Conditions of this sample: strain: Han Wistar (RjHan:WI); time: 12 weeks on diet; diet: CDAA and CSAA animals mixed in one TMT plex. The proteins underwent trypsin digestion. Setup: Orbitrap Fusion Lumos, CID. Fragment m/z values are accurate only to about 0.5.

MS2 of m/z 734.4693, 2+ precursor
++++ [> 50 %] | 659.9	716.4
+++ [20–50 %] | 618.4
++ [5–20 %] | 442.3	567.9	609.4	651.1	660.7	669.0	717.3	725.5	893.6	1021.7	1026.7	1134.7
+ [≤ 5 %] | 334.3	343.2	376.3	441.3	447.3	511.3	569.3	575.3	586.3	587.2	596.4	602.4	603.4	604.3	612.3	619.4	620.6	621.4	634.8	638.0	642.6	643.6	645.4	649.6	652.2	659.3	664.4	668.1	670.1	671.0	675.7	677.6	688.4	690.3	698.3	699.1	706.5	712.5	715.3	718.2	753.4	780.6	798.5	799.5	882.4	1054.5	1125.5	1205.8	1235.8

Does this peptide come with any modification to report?
Yes, it is modified: a TMT 6/10/11-plex tag on the N-terminus.

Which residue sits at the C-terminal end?
Leucine or isoleucine, symbol L/I.

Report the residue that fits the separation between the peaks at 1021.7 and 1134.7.
A gap of 113.0 fits leucine or isoleucine (L/I), residue mass 113.1.

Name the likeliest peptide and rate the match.
(tmt)-LVPLQIQLTTL
Estimated confidence: 0.99
Next best: none found

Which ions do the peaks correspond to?
* 343.2 = b1
* 442.3 = b2
* 447.3 = y4
* 511.3 = a3
* 575.3 = y5
* 688.4 = y6
* 725.5 = precursor-18^2
* 780.6 = b5
* 798.5 = y7-18
* 799.5 = y7-17
* 893.6 = b6
* 1021.7 = b7
* 1026.7 = y9
* 1134.7 = b8
* 1235.8 = b9

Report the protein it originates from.
Isochorismatase domain-containing protein 1 (Isoc1, Q6I7R3), residues 96 to 106; number of other genes with the same peptide: 1.

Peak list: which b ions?
b1, b2, b5, b6, b7, b8 and b9.

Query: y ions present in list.
y4, y5, y6 and y9.